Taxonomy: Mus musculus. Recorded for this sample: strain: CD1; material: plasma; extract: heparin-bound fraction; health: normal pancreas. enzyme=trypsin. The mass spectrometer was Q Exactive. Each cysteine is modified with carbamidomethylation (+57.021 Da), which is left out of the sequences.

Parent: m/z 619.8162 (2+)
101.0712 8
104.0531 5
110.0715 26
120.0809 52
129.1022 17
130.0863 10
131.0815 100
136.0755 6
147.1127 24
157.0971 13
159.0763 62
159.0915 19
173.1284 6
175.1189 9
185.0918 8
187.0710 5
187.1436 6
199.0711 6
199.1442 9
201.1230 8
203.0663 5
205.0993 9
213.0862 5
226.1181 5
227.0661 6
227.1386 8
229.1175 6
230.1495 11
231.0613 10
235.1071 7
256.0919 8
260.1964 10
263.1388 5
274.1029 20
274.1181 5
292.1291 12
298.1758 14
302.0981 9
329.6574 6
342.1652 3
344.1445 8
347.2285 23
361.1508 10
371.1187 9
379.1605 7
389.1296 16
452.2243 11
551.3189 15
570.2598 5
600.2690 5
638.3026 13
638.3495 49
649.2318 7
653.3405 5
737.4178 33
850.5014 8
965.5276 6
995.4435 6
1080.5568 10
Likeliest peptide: SADN(+0.98)LVSGFSLK 99%
Modified residues: deamidation on N4
Matched intensity: 69%
Source protein: Plasma kallikrein (Klkb1, P26262)
Protein positions: 181-192
Species: Mus musculus
Order taken from the database: S1-A2, G8-F9
Peak identities: {"immonium F": 120.0809, "y1-H2O": 129.1022, "y1-NH3": 130.0863, "a2": 131.0815, "y1": 147.1127, "b2": 159.0763, "SL-CO internal": 173.1284, "AD internal": 187.0710, "SL internal": 201.1230, "DN(+0.98)-CO internal": 203.0663, "N(+0.98)L internal": 229.1175, "DN(+0.98) internal": 231.0613, "FS internal": 235.1071, "b3-H2O": 256.0919, "y2": 260.1964, "b3": 274.1029, "SGF-H2O internal": 274.1181, "SGF internal": 292.1291, "ADN(+0.98) internal": 302.0981, "DN(+0.98)L internal": 344.1445, "y3": 347.2285, "b4-H2O": 371.1187, "SGFS internal": 379.1605, "b4": 389.1296, "y5": 551.3189, "y6": 638.3495, "y7": 737.4178, "y8": 850.5014, "y9": 965.5276, "y10": 1080.5568}